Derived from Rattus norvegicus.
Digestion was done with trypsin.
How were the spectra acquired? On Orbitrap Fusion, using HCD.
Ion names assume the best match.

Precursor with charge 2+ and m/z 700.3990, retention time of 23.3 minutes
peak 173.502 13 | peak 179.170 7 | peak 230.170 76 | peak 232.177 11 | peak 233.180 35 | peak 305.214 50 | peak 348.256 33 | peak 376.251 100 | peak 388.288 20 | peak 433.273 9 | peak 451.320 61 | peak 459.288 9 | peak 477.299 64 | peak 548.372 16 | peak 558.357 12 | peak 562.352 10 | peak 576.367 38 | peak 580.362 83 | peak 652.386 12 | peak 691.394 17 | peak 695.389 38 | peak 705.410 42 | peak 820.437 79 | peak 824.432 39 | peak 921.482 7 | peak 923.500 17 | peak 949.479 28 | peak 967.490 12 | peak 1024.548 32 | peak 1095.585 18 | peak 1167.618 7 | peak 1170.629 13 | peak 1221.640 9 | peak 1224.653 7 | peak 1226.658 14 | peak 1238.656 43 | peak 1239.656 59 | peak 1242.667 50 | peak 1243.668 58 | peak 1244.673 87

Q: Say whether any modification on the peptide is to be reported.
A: Yes, report a TMTpro tag on the N-terminus and a TMTpro tag on K7.

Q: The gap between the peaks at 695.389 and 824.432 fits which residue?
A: With a residue mass of 129.043, glutamate (E) matches the gap of 129.043.

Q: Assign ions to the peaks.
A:
  376.251 b1
  580.362 y2
  820.437 b5
  477.299 b2
  451.320 y1
  305.214 cleaved tag
  705.410 b4
  824.432 y4
  695.389 y3
  576.367 b3
  348.256 a1
  1024.548 y6
  949.479 b6
  691.394 parent-H2O++
  923.500 y5
  548.372 a3
  558.357 b3-H2O
  562.352 y2-H2O
  459.288 b2-H2O
  921.482 a6

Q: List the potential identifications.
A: (tmtpro)-ATVEDEK(tmtpro)
Estimated confidence: high, 99%

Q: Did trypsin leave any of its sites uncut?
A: No site was missed.

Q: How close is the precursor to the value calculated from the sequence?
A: With a calculated m/z of 700.3999, the error comes to -1.2 ppm.

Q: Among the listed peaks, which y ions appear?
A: y1, y2, y3, y4, y5 and y6.

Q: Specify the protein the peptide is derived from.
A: Heat shock cognate 71 kDa protein (Hspa8, P63018), residues 551 to 557; the same sequence is also encoded elsewhere (other genes: 4).